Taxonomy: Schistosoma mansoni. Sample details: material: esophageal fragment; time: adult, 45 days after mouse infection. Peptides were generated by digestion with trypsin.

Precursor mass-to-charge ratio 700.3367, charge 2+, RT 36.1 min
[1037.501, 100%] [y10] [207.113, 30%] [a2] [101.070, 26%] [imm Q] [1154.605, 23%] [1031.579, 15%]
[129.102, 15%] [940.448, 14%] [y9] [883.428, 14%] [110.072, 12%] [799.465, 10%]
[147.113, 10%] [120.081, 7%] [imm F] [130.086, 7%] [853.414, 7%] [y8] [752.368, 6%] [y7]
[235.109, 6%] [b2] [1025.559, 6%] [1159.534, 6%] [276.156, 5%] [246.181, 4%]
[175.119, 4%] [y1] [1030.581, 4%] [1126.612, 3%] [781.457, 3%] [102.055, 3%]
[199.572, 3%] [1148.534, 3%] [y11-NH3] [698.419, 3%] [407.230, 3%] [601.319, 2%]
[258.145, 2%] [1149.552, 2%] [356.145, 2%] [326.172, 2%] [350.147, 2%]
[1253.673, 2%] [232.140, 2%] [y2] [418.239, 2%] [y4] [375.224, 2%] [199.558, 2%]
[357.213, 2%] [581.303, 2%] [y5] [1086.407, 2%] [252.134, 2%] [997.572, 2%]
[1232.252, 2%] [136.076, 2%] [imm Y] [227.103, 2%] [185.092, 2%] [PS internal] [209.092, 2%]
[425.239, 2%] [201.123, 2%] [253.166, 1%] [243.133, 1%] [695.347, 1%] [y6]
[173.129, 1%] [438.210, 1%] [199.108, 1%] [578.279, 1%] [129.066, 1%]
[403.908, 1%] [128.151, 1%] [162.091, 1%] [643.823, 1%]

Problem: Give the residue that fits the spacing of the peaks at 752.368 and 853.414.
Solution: A gap of 101.046 fits threonine (T), residue mass 101.048.

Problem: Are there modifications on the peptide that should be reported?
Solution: No reportable modification.

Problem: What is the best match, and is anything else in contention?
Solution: SFQPSTGNYSVGR (near certain, 99%)
Looks chimeric with: IRDLTVTPEEVK [z=2] - y1 147.113, y2 246.181, y3 375.224, y5 601.319, b6 698.419, b7 799.465, b9 1025.559, b10 1154.605, b11 1253.673